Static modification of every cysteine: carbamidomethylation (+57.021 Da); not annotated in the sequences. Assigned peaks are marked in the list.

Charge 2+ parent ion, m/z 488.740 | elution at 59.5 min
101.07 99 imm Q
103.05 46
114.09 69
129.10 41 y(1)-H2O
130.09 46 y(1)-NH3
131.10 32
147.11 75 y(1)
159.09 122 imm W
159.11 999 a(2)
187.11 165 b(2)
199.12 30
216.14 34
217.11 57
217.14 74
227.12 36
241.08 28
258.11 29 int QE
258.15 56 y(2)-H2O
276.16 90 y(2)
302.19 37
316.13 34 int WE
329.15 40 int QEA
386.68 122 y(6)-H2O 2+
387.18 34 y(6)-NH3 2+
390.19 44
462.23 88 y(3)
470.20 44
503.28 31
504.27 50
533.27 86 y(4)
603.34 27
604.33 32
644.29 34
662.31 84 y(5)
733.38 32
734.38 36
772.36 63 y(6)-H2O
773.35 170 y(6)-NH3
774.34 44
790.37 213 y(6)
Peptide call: SVQEAWEK (prob. 99%)
Mods: none | Theoretical neutral mass: 975.4662 Da | Explained intensity: 76% | Neutral mass: 975.465 Da

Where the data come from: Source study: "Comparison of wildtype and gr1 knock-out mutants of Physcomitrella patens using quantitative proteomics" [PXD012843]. Material from Physcomitrium patens was analysed. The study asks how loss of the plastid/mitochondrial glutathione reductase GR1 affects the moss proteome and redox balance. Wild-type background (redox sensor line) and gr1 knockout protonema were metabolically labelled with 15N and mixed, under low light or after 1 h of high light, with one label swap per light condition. The digest was prepared with trypsin. Instrument = Q Exactive; fragmentation = HCD.